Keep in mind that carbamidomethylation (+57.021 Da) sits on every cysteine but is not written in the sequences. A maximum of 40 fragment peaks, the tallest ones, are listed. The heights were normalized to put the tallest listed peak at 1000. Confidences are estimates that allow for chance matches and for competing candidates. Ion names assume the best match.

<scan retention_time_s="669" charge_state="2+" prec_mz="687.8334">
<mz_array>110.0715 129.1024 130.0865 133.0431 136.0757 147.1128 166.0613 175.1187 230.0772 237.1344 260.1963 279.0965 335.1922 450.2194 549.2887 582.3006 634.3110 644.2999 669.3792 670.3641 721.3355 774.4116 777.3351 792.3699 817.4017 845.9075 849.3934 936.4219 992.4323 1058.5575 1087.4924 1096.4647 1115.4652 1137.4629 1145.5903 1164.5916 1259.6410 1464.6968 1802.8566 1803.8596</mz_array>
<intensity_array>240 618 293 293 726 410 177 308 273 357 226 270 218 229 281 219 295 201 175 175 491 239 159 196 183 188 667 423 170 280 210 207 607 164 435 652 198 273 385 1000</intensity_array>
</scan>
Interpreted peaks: [(129.1024, "y1-18"), (130.0865, "y1-17"), (147.1128, "y1"), (230.0772, "b2"), (260.1963, "y2"), (774.4116, "y6"), (1058.5575, "y9"), (1115.4652, "b10"), (1145.5903, "y10"), (1259.6410, "y11")]
Peptide matches:
* DNSGNIDRNELK - 99%
PTMs: none; Chemical formula: C54H91N19O23; Theoretical neutral mass: 1373.6535 Da; Mass error: -0.9 ppm; Share of listed intensity explained: 27%; Backbone bonds with an ion: 6 of 11; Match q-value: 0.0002; Precursor neutral mass: 1373.652 Da

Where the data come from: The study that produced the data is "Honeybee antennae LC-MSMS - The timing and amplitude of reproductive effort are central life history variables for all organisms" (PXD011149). The sample under study is from Apis mellifera. The study asks why honey bees selected for royal jelly production raise far more queens, focusing on sensory differences in nurse bees. Antennal proteomes of nurse bees from unselected Italian bees and royal jelly bees (3 colonies each) were compared by label-free quantification. Digestion of the proteins employed trypsin. Spectra were acquired on Q Exactive.